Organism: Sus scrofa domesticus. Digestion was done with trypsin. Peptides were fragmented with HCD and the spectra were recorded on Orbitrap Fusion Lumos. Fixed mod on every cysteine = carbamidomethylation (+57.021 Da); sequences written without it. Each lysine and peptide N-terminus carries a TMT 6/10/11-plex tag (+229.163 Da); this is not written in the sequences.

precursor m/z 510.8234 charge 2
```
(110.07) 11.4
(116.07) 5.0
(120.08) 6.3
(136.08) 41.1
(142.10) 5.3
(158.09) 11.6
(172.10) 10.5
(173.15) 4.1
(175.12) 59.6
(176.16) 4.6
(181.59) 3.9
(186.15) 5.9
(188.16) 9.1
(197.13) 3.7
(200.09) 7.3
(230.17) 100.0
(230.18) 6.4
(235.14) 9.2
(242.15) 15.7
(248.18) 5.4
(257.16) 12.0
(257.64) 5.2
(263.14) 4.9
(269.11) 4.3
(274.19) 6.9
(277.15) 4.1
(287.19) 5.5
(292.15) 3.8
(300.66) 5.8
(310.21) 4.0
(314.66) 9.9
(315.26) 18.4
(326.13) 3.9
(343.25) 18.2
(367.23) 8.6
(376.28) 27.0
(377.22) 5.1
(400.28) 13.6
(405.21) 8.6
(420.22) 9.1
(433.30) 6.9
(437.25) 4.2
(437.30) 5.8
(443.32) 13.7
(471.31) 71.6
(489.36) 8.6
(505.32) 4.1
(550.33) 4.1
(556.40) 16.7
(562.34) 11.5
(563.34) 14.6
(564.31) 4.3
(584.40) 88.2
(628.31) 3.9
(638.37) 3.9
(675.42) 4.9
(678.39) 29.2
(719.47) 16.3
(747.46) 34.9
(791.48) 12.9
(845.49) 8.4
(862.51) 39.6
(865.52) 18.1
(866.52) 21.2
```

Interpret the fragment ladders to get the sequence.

Precursor m/z = 510.8234, charge = 2+, neutral mass = 1019.632 Da.

y series, reading in from the C-terminus, initial value water plus a proton (19.018):
y1 175.12: +156.10 = R
y2 274.19: +99.07 = V
y3 437.25: +163.06 = Y
y4 550.33: +113.08 = L/I
y 678.39: +128.06 = a gap that may be Q, or A + G (this step gives no order)
Step from the final y ion to the whole peptide (MH+): 342.25 = L/I with the terminal +229.16

The b ions, taken from the N-terminus, build up from a proton (1.007):
b1 343.25: +342.24 = L/I with the terminal +229.16
b2 400.28: +57.03 = G
b3 471.31: +71.03 = A
b4 584.40: +113.09 = L/I
b5 747.46: +163.06 = Y
Gap between the last b ion and the whole peptide (MH+, less water): 255.17 = a gap that may be R + V (this step gives no order)

Peptide: IGALYVR | calculated mass: 1019.633 Da. The mass differences alone cannot distinguish L from I.

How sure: 99%
Interpreted peaks:
ion	m/z
tag ion	230.17
b4	584.40
b3	471.31
y1	175.12
Imm-Y	136.08
b5	747.46
y6	678.39
a1	315.26
b1	343.25
a4	556.40
a5	719.47
internal-GAL	242.15
a3	443.32
b2	400.28
y2-NH3	257.16
y1-NH3	158.09
internal-YV-CO	235.14
y3-NH3	420.22
internal-GALY	405.21
y2	274.19
internal-YV	263.14
y3	437.25
internal-LY	277.15
y4	550.33